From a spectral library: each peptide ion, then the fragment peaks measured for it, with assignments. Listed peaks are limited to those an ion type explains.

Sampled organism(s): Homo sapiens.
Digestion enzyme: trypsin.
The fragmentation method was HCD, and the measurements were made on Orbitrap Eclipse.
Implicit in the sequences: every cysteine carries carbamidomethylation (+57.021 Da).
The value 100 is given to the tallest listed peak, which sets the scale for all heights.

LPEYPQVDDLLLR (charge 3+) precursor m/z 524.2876
(136.075 12) (immonium Y); (175.120 15) (y1); (226.118 10) (int PQ); (288.205 25) (y2)
(340.187 12) (b3); (390.170 17) (int PEY); (401.289 54) (y3); (475.258 20) (a4)
(503.253 46) (b4); (514.372 36) (y4); (629.401 62) (y5); (726.417 12) (y6-H2O)
(728.365 47) (b6); (744.428 100) (y6); (843.502 26) (y7); (1057.491 15) (b9)
Certainty: 0.98